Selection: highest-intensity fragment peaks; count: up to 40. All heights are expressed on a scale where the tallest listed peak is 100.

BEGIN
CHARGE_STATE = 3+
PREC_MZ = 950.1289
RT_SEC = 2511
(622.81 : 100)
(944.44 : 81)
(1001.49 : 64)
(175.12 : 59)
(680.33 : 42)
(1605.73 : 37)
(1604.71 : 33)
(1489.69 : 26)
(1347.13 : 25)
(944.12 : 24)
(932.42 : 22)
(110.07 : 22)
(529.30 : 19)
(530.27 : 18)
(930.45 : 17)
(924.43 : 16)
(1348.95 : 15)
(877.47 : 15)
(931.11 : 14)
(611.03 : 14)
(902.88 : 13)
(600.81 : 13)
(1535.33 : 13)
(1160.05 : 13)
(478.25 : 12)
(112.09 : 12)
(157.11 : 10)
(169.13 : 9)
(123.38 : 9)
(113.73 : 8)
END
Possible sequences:
  RPFELVYHGQFDDSRPSSNSPVTGR	probable
Mods: none
Monoisotopic mass: 2847.3689 Da
Matched intensity: 70%
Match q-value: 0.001
Residues the ladder does not order: R1-E4, L5-D12, S14-R15, P16-S20, P21-G24
Peak identities: 110.07 is imm. H, 112.09 is imm. R-17, 157.11 is y1-18, 175.12 is y1, 529.30 is y5, 530.27 is b4, 622.81 is y12^2, 680.33 is y13^2, 924.43 is b15^2, 944.12 is precursor-18^3, 944.44 is precursor-17^3, 1001.49 is y10, 1160.05 is y21^2, 1489.69 is b12, 1604.71 is y15-17

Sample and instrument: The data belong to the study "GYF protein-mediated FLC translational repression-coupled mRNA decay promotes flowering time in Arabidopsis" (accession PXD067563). Derived from Arabidopsis thaliana. The sample: material: seedlings; time: 1 week old; genotype: wild type; treatment: GFP-Trap pull-down; extract: GFP-Trap immunoprecipitate, on-bead digest. Proteolytic enzyme: trypsin. These are HCD spectra acquired on Orbitrap Eclipse.